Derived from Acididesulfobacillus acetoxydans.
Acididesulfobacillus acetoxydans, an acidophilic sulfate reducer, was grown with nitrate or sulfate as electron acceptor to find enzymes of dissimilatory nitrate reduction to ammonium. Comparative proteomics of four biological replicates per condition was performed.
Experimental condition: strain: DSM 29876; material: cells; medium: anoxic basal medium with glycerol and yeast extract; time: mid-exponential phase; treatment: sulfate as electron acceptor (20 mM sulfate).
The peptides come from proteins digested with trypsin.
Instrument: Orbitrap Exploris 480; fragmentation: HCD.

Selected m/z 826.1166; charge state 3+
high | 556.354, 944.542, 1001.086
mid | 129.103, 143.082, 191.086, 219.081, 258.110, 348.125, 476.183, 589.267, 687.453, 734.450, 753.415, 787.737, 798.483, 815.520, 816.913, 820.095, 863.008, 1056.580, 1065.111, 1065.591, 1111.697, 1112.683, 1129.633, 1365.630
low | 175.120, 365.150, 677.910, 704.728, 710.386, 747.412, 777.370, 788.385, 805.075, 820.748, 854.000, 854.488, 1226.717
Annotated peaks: y(17)++ 944.542; y(10)++ 556.354; y(18)++ 1001.086; y(15)++ 798.483; b(4) 476.183; y(16)++ 863.008; a(2) 191.086; y(10) 1111.697; y(20)++ 1129.633; y(19)++ 1065.111; internal EQ 258.110; b(2) 219.081; y(7) 815.520; y(6) 687.453; b(3) 348.125; b(5) 589.267; b(12) 1365.630; y(13)++ 734.450; y(12)++ 677.910; y(11) 1226.717; y(16)-NH3++ 854.488; y(1) 175.120; y(16)-H2O++ 854.000
Top hit: SMEQIYEGAIKDPAKQGTKLLR
Estimated confidence: high
PTMs: none
Mass error: +5.0 ppm
Intensity explained: 73%
Bond coverage: 13 of 21
Protein match: CO-methylating acetyl-CoA synthase (DEACI_1304, A0A8S0WGF2)
Position in protein: 2-23
Neutral mass: 2475.328 Da